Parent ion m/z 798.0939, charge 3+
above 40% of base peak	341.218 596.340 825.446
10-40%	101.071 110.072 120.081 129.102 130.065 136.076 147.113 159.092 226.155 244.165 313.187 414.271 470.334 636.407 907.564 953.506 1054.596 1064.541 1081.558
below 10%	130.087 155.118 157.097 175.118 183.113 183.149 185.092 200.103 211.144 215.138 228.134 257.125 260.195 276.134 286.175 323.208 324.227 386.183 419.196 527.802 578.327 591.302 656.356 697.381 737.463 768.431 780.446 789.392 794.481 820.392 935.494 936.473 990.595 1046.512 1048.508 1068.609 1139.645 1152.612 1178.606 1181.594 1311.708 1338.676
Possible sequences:
1) SPKPLLTGLM[Oxidation]WAQQGATPGTPPK 99%
Mods: oxidation on M10 | Chemical formula: C108H174N28O31S | Theoretical neutral mass: 2391.2621 Da | Intensity explained: 73% | Protein's organism: Mus musculus | Observed mass: 2391.260 Da
Annotated peaks:
y1	147.113
y2	244.165
y3	341.218
y6	596.340
y7	697.381
y8	768.431
y9	825.446
y10	953.506
y11	1081.558
y12	1152.612
y13	1338.676
b2	185.092
b3	313.187
b3++	157.097
b6	636.407
b7	737.463
b8	794.481
b9	907.564
b10	1054.596
b10++	527.802
b12	1311.708
b12++	656.356
y1-H2O	129.102
y1-NH3	130.087
y2-H2O	226.155
y3-H2O	323.208
y6-H2O	578.327
y10-NH3	936.473
y11-NH3	1064.541
b10-CH4SO	990.595
internal PL-CO	183.149
internal AQ	200.103
internal PL	211.144
internal LT	215.138
internal QQ	257.125
internal PLL	324.227
internal WAQ	386.183
internal TGLM[Oxidation]	419.196
Imm-Q	101.071
Imm-W	159.092

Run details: Sample organism: Mus musculus. Sample details: genotype: wild type; material: intestine; extract: integral membrane fraction (carbonate-extracted); time: adult. The digesting enzyme was trypsin.